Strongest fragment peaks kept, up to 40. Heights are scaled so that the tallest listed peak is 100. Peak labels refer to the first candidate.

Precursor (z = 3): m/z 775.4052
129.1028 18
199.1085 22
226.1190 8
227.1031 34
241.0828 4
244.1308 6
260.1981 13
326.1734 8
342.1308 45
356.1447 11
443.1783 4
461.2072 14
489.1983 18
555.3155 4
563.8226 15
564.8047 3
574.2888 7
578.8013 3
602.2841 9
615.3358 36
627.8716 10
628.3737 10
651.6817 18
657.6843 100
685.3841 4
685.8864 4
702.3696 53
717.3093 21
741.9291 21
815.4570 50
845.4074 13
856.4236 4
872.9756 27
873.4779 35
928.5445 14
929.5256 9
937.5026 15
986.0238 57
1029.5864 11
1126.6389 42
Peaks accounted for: y2 +LK = 260.1981, y5 +PEE = 615.3358, y6 +S = 702.3696, y7 +L = 815.4570, y8 +L = 928.5445, y9 +T = 1029.5864, y10 +P = 1126.6389, y10++ = 563.8226, y11++ +K = 627.8716, y12++ +D = 685.3841, y13++ +L = 741.9291, y15++ +DF = 872.9756, y16++ +E = 937.5026, y17++ +P = 986.0238, y17+++ = 657.6843, b2 +[Gln->pyro-Glu]-QE = 241.0828, y1-H2O = 129.1028, y10-NH3++ = 555.3155, a3 = 326.1734, int(PT) = 199.1085, int(PE) = 227.1031, int(DK) = 244.1308, int(PED) = 342.1308, int(PEE) = 356.1447, int(SPEE) = 443.1783, int(PEDF) = 489.1983, int(PEDFL) = 602.2841, int(PEDFLD) = 717.3093, y11++ M+1 = 628.3737, y12++ M+1 = 685.8864, y15++ M+1 = 873.4779
First choice: [Gln->pyro-Glu]-QEIPEDFLDKPTLLSPEELK 0.99
Modifications: cyclisation to pyroglutamate on the N-terminus
Molecular formula: C106H166N22O36
Precursor error: +4.4 ppm
Intensity explained: 90%
Bonds covered: 14 of 19
From protein: E3 ubiquitin-protein ligase RNF146 (RNF146, Q9NTX7)
Location: 76-95
Protein's organism: Homo sapiens
Precursor neutral mass: 2323.194 Da
Stretches of unproven order: Q1-E2, D6-F7, P16-E18, L19-K20

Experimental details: The sample derives from Homo sapiens. Cleaved with trypsin. The data were collected using HCD fragmentation.